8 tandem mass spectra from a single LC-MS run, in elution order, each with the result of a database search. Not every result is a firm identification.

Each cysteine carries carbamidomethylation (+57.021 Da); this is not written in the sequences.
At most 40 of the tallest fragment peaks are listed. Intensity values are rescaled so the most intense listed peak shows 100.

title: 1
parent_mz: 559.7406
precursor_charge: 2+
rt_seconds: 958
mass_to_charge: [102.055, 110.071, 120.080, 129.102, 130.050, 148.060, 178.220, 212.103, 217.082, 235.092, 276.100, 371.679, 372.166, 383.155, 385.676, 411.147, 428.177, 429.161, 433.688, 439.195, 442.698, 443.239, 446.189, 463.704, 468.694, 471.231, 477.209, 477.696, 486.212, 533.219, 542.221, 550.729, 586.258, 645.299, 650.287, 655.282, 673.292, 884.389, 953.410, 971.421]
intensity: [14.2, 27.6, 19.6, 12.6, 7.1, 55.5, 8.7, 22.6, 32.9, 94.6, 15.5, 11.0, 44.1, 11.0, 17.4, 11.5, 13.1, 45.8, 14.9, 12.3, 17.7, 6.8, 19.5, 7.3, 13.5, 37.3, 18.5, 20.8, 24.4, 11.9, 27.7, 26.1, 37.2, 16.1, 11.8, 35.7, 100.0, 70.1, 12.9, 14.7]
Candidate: FSHVDSPNSE
Assignment confidence: 95%
PTMs: none; Neutral mass: 1117.467 Da
Annotation: {"148.060": "y1", "235.092": "y2", "446.189": "y4", "533.219": "y5", "372.166": "b3", "471.231": "b4", "586.258": "b5", "673.292": "b6", "385.676": "b7^2+", "884.389": "b8", "442.698": "b8^2+", "971.421": "b9", "486.212": "b9^2+", "130.050": "y1-H2O", "217.082": "y2-H2O", "428.177": "y4-H2O", "429.161": "y4-NH3", "655.282": "b6-H2O", "433.688": "b8-H2O^2+", "953.410": "b9-H2O", "477.209": "b9-H2O^2+", "477.696": "b9-NH3^2+", "443.239": "a4", "645.299": "a6", "550.729": "parent-H2O^2+", "212.103": "internal PN", "439.195": "internal SHVD", "102.055": "imm(E)", "110.071": "imm(H)", "120.080": "imm(F)"}

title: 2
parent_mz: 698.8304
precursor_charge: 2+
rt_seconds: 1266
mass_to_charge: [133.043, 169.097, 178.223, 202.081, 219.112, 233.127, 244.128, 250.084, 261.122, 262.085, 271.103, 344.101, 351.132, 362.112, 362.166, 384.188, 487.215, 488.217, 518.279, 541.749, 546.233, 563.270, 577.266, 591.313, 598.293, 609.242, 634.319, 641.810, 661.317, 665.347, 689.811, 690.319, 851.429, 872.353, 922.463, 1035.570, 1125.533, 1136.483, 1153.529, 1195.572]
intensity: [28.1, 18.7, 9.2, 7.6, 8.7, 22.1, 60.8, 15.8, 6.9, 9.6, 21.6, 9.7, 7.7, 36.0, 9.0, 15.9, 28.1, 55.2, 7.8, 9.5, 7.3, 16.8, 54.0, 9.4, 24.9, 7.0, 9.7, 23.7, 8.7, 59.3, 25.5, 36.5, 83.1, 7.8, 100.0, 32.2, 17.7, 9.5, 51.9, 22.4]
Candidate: NSCLAWHRGAPAG
Assignment confidence: 99%
PTMs: only the fixed ones; Neutral mass: 1395.646 Da
Annotation: {"244.128": "y3", "665.347": "y7", "851.429": "y8", "922.463": "y9", "518.279": "y10^2+", "1195.572": "y11", "598.293": "y11^2+", "641.810": "y12^2+", "202.081": "b2", "362.112": "b3", "546.233": "b5", "541.749": "b9^2+", "1153.529": "b10", "577.266": "b10^2+", "661.317": "b12^2+", "344.101": "b3-H2O", "1125.533": "a10", "690.319": "parent-NH3^2+", "169.097": "internal AP", "133.043": "imm(C(cam))"}

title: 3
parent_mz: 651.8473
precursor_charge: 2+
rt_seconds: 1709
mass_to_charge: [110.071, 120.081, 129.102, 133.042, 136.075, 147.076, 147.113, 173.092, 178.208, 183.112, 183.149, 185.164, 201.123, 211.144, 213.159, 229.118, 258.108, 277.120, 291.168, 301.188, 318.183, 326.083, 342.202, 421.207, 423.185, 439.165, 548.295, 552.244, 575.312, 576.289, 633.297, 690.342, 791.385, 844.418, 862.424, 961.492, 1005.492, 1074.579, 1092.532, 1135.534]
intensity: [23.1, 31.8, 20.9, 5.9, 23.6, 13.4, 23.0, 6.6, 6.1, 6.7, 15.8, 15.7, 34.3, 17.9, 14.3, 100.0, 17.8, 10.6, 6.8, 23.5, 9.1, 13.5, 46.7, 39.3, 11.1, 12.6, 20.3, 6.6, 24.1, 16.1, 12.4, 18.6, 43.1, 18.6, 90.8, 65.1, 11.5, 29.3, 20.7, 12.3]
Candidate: VEIVATDGGGLSGK
Assignment confidence: 99%
PTMs: none; Neutral mass: 1301.680 Da
Annotation: {"147.113": "y1", "291.168": "y3", "575.312": "y7", "690.342": "y8", "791.385": "y9", "862.424": "y10", "961.492": "y11", "1074.579": "y12", "229.118": "b2", "342.202": "b3", "129.102": "y1-H2O", "844.418": "y10-H2O", "201.123": "a2", "173.092": "internal AT", "185.164": "internal IV-CO", "213.159": "internal IV"}

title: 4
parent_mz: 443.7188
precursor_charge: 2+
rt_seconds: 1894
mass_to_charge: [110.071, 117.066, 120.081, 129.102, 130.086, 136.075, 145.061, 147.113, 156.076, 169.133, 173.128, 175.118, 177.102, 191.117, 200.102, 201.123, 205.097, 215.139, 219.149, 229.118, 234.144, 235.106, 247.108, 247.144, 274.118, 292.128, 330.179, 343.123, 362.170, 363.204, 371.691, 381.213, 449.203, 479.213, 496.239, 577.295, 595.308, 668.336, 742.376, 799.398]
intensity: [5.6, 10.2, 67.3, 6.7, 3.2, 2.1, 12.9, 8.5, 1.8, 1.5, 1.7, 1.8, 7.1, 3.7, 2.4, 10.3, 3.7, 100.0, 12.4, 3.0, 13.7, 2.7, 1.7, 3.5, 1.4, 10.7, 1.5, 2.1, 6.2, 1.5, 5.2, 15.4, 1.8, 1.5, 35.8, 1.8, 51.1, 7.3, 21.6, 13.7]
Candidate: SGFVDFSK
Assignment confidence: 99%
PTMs: none; Neutral mass: 885.423 Da
Annotation: {"147.113": "y1", "234.144": "y2", "381.213": "y3", "496.239": "y4", "595.308": "y5", "742.376": "y6", "371.691": "y6^2+", "799.398": "y7", "145.061": "b2", "292.128": "b3", "129.102": "y1-H2O", "130.086": "y1-NH3", "363.204": "y3-H2O", "479.213": "y4-NH3", "577.295": "y5-H2O", "274.118": "b3-H2O", "117.066": "a2", "177.102": "internal GF-CO", "205.097": "internal GF", "219.149": "internal FV-CO", "235.106": "internal FS", "247.144": "internal FV", "362.170": "internal FVD", "449.203": "internal VDFS", "120.081": "imm(F)"}

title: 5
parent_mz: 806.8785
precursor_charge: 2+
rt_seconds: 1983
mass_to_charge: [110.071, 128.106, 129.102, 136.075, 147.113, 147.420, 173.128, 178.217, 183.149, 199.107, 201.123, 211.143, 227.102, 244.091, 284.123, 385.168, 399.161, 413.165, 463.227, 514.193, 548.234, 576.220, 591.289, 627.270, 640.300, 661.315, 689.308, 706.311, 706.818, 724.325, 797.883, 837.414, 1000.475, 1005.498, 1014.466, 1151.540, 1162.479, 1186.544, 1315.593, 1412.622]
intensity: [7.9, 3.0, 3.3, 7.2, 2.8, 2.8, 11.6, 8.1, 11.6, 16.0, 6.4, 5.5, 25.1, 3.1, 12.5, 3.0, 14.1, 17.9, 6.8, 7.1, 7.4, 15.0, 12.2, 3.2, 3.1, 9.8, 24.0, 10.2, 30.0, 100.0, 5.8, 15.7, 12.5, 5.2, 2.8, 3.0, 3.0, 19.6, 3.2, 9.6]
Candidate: VTPEGEYIPLDHQD
Assignment confidence: 99%
PTMs: none; Neutral mass: 1611.742 Da
Annotation: {"399.161": "y3", "514.193": "y4", "627.270": "y5", "724.325": "y6", "837.414": "y7", "1000.475": "y8", "1186.544": "y10", "1315.593": "y11", "1412.622": "y12", "706.818": "y12^2+", "201.123": "b2", "244.091": "y2-H2O", "706.311": "y6-H2O", "173.128": "a2", "797.883": "parent-H2O^2+", "183.149": "internal IP-CO", "199.107": "internal TP", "211.143": "internal IP", "227.102": "internal PE", "284.123": "internal PEG", "385.168": "internal TPEG", "413.165": "internal PEGE", "463.227": "internal PLDH", "576.220": "internal PEGEY", "591.289": "internal PLDHQ", "689.308": "internal PEGEYI", "110.071": "imm(H)", "136.075": "imm(Y)"}

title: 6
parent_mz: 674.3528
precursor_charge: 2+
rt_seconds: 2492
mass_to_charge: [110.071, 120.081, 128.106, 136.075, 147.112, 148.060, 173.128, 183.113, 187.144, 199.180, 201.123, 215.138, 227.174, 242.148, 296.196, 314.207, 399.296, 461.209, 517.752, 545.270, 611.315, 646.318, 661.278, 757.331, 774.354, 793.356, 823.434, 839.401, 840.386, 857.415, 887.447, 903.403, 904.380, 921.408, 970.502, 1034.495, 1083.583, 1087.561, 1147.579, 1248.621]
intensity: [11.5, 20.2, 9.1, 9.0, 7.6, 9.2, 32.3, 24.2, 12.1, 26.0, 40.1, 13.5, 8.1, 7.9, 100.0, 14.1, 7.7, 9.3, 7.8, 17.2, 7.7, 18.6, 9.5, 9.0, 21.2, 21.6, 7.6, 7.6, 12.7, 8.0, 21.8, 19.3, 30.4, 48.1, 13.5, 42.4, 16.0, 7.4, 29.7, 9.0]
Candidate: VTLIQM(ox)THFLE
Assignment confidence: 99%
PTMs: oxidation on M6; Neutral mass: 1346.691 Da
Annotation: {"148.060": "y1", "545.270": "y4", "646.318": "y5", "793.356": "y6", "921.408": "y7", "461.209": "y7^2+", "1034.495": "y8", "517.752": "y8^2+", "1147.579": "y9", "1248.621": "y10", "201.123": "b2", "314.207": "b3", "1087.561": "b9", "857.415": "y7-CH4SO", "903.403": "y7-H2O", "904.380": "y7-NH3", "970.502": "y8-CH4SO", "1083.583": "y9-CH4SO", "183.113": "b2-H2O", "296.196": "b3-H2O", "173.128": "a2", "187.144": "internal TL-CO", "199.180": "internal LI-CO", "215.138": "internal TL", "227.174": "internal LI", "242.148": "internal IQ", "110.071": "imm(H)", "120.081": "imm(F)"}

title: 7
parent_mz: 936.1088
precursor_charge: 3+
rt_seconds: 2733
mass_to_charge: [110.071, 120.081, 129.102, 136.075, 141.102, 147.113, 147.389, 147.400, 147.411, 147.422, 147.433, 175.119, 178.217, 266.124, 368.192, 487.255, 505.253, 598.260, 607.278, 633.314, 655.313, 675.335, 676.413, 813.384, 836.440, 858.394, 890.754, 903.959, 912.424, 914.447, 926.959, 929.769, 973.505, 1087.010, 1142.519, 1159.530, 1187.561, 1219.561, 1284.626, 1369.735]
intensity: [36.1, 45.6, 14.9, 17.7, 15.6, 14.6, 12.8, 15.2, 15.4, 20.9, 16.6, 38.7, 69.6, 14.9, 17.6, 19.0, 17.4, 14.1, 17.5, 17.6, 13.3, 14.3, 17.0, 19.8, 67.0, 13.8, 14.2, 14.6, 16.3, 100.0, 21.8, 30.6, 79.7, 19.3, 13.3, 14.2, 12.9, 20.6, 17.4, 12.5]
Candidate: APAQHQYSSQNLMEM(ox)VHCFVALAR picked at isotope +2
Assignment confidence: 60%
Competing matches: APAQHQYSSQNLM(ox)EMVHCFVALAR picked at isotope +2 (25%); APAQHQYSSQN(deam)LMEM(ox)VHCFVALAR picked at isotope +1 (5%)
Neutral mass: 2805.305 Da (M+2 peak)
Annotation for the leading candidate: {"175.119": "y1", "676.413": "y6", "836.440": "y7", "973.505": "y8", "487.255": "y8^2+", "368.192": "b4", "505.253": "b5", "633.314": "b6", "598.260": "b11-NH3^2+", "141.102": "a2", "929.769": "parent-NH3^3+", "266.124": "internal QH", "110.071": "imm(H)", "120.081": "imm(F)", "136.075": "imm(Y)"}

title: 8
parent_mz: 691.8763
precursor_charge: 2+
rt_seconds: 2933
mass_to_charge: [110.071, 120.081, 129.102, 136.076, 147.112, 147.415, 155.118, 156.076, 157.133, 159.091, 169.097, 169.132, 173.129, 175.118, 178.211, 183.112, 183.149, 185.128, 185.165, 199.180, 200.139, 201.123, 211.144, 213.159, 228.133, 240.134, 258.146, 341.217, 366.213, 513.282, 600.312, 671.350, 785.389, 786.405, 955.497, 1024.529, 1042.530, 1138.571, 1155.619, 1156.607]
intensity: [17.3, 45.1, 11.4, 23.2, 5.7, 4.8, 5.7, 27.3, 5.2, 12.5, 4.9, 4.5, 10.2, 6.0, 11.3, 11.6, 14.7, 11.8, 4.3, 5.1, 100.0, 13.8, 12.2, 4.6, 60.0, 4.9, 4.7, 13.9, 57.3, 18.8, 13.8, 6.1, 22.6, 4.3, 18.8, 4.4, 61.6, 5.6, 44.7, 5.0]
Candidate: NILSGLNASFPLH
Assignment confidence: 99%
PTMs: none; Neutral mass: 1381.738 Da
Annotation: {"156.076": "y1", "366.213": "y3", "513.282": "y4", "600.312": "y5", "671.350": "y6", "785.389": "y7", "955.497": "y9", "1042.530": "y10", "1155.619": "y11", "228.133": "b2", "341.217": "b3", "1024.529": "y10-H2O", "200.139": "a2", "173.129": "internal LS-CO", "183.112": "internal LS-H2O", "183.149": "internal PL-CO", "201.123": "internal LS", "211.144": "internal PL", "240.134": "internal LSG-H2O", "258.146": "internal LSG", "110.071": "imm(H)", "120.081": "imm(F)", "786.405": "y7 M+1", "1156.607": "y11 M+1"}

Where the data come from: The sample: run type: standard; material: synthetic tryptic peptide pool. Which instrument and fragmentation? Orbitrap Fusion ETD and HCD. Source: synthetic peptides.